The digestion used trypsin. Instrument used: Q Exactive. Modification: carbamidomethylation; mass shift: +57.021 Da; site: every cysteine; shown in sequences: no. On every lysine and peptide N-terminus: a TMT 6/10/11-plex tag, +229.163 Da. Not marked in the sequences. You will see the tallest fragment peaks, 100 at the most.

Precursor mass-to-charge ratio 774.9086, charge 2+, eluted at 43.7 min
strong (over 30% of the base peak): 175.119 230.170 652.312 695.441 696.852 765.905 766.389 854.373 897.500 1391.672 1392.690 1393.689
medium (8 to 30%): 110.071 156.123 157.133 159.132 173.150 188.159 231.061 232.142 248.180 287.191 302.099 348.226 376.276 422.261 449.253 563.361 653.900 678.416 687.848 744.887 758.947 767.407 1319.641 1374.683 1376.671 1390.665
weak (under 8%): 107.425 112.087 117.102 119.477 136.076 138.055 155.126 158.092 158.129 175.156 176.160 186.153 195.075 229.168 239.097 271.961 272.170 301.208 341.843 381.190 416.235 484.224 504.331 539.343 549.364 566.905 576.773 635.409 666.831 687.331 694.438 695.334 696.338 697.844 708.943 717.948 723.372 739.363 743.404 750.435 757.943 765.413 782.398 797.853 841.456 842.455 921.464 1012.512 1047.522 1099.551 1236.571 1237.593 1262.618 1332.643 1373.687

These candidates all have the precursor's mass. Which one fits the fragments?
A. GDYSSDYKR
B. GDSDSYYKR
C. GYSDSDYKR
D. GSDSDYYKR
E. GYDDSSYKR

GYSDSDYKR, option C.

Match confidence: almost certain, 99%
Fragment ions: 112.087 [Imm-R-17], 136.076 [Imm-Y], 158.092 [y1-17], 175.119 [y1], 230.170 [cleaved tag], 287.191 [b1], 422.261 [a2], 449.253 [y5^2], 652.312 [b4], 678.416 [y3-17], 687.848 [b8^2], 695.441 [y3], 765.905 [precursor-18^2], 766.389 [precursor-17^2], 854.373 [b6], 897.500 [y5], 1012.512 [y6], 1099.551 [y7], 1262.618 [y8], 1374.683 [b8]